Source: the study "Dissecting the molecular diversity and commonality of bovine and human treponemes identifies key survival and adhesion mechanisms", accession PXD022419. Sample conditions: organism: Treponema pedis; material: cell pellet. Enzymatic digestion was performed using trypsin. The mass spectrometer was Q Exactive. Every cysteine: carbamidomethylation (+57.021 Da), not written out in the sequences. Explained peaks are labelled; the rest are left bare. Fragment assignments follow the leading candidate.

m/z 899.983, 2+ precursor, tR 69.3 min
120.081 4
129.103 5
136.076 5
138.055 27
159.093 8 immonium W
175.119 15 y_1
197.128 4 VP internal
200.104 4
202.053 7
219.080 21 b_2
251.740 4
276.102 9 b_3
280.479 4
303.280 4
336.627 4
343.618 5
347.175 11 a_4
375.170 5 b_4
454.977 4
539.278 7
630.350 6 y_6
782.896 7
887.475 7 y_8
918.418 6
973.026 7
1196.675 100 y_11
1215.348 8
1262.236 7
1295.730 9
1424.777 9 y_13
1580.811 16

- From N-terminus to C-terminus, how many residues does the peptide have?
  Residue count: 17.

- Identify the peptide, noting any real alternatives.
  AM(+15.99)GVEVPVLAWGIGIDR
Assignment confidence: secure, 98%
Other candidates: -

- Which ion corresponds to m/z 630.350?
  You are looking at y_6 at m/z 630.350, which corresponds to the last 6 residues (GIGIDR), charge 1+.

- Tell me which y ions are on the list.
  y1, y6, y8, y11 and y13.

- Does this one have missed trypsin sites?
  The peptide contains none.

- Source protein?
  phenylalanine--tRNA ligase (pheS, S5ZYM0, Treponema pedis), residues 473 to 489.